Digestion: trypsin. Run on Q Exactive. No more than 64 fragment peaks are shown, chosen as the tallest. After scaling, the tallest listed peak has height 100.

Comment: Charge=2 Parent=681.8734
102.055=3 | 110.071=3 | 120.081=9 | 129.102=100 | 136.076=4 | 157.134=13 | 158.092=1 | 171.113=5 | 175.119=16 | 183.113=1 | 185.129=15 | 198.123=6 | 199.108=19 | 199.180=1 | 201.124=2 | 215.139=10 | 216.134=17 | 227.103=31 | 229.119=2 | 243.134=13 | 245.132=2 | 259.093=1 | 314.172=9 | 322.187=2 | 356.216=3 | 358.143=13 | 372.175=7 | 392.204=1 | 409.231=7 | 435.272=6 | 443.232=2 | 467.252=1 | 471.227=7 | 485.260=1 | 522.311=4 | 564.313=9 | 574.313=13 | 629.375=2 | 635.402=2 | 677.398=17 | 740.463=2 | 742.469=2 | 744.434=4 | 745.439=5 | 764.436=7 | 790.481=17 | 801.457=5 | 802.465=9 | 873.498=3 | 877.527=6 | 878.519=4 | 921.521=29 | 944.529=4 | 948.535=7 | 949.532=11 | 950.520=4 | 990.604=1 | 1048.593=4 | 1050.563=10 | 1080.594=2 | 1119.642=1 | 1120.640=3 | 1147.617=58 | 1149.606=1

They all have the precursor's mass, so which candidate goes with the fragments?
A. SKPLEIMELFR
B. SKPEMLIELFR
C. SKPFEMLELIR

B. The b and y ions that match come to 8 for A, 11 for B and 5 for C.

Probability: 99%
Peak annotations: 102.055 [immonium E]; 120.081 [immonium F]; 158.092 [y1-17]; 175.119 [y1]; 198.123 [b2-18]; 199.108 [b2-17]; 216.134 [b2]; 322.187 [y2]; 356.216 [int LIE]; 358.143 [int PEM]; 435.272 [y3]; 471.227 [int PEML]; 564.313 [y4]; 574.313 [y9^2]; 677.398 [y5]; 790.481 [y6]; 921.521 [y7]; 1050.563 [y8]; 1147.617 [y9]
Probably co-isolated: ALEVFGPPIYVR, charge 2, m/z 680.89; its peaks: 185.129 [b2]; 314.172 [b3]; 744.434 [y6]; 801.457 [y7]; 948.535 [y8]